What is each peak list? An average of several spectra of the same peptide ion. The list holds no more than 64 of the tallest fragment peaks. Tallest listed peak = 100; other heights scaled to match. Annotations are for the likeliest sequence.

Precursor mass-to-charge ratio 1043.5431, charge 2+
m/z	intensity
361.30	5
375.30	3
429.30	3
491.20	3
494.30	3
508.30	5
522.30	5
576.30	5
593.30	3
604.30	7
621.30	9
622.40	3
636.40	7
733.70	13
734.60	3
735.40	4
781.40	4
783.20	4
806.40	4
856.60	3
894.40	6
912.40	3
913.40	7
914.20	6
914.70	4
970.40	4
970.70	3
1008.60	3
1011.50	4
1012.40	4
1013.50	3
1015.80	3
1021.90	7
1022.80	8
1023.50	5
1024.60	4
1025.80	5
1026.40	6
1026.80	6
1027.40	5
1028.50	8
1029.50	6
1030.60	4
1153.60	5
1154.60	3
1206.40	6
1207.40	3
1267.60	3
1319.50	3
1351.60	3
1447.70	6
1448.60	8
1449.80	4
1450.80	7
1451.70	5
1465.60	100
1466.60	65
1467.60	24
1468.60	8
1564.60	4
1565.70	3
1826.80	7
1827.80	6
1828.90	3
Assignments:
636.40	y5
735.40	y6
806.40	y7
1153.60	y10
1267.60	y11
1465.60	y13
733.70	y13^2+
913.40	y16^2+
522.30	b4
621.30	b5
1450.80	b13
1826.80	b16
1023.50	y9-17
1447.70	y13-18
1448.60	y13-17
604.30	b5-17
1028.50	b9-18
494.30	a4
593.30	a5
622.40	b5 isotope
1154.60	y10 isotope
1451.70	b13 isotope
1466.60	y13 isotope
1827.80	b16 isotope
Interpretation: FINFVPTNLPHAVTC(+57.02)DIK, 0.99
Share of listed intensity explained: 60% | From protein: Cytochrome P450 2C7 (Cyp2c7, P05179) | Residues: 358-375 | Order not fixed by the main ion series: F1-I2, N3-F4, P6-T7, L9-H11, T14-D16, I17-K18

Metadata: Organism of origin: Rattus norvegicus. Peptide fragmentation: CID. Expect fragment mass errors of up to 0.5 m/z.